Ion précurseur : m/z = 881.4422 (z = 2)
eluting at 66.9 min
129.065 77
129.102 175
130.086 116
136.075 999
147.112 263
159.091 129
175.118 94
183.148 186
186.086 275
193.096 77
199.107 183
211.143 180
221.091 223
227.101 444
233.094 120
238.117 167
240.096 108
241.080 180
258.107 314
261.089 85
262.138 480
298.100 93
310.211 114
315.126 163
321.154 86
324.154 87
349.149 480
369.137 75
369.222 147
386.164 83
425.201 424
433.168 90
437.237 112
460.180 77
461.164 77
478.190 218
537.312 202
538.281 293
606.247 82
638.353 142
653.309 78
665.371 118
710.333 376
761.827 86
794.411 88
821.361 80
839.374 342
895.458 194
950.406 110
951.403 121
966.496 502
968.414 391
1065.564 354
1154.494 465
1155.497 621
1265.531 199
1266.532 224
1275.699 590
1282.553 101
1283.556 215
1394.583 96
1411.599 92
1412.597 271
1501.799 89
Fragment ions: 175.12 -> y1 | 233.09 -> a2 | 261.09 -> b2 | 369.22 -> y3 | 537.31 -> y5 | 638.35 -> y12++ | 665.37 -> y6 | 794.41 -> y7 | 895.46 -> y8 | 966.50 -> y9 | 1065.56 -> y10 | 1275.70 -> y12 | 1501.80 -> y14
Best hit: EMPEPIVATEQPAPPR (very strong, 99%)
Modifications: none
Precursor error: -3.9 ppm
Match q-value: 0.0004
Protein: Titin (Ttn, A2ASS6)
Position in protein: 30324-30339

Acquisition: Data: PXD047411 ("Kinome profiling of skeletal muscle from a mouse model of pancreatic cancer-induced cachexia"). Sample species: Mus musculus. Conditions of this sample: strain: C57BL/6J; material: quadriceps muscle; extract: multiplexed kinase inhibitor bead enrichment. Digestion enzyme: trypsin. Acquisition details: instrument Q Exactive HF, fragmentation HCD.